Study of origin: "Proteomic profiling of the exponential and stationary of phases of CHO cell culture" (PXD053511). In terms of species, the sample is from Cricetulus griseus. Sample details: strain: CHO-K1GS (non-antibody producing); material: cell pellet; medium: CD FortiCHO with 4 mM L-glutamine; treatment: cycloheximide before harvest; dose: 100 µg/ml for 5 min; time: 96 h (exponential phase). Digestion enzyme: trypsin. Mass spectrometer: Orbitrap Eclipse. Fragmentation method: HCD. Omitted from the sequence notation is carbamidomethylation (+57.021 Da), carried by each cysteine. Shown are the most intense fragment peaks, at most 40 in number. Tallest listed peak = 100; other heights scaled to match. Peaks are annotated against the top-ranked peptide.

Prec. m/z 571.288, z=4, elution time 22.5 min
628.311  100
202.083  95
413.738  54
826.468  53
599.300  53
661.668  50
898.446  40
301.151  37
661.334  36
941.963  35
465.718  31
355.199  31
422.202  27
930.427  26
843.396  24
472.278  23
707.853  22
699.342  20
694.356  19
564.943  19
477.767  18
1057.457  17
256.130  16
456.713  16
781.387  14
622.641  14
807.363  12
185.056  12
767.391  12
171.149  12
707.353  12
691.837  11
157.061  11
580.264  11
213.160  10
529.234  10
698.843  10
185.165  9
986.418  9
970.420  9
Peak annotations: 185.056 = b2-NH3 | 202.083 = b2 | 301.151 = b3 | 355.199 = internal PEK | 413.738 = y7++ | 472.278 = y4 | 477.767 = y9++ | 529.234 = internal RNEE | 599.300 = y16+++ | 628.311 = y17+++ | 661.334 = y18+++ | 661.668 = y18+++ isotope | 694.356 = y19+++ | 826.468 = y7 | 898.446 = y16++ | 941.963 = y17++
Sequence: SNVVSPTRNEEN(deam)GAPEKPVEK - 60%; SNVVSPTRN(deam)EENGAPEKPVEK - 20%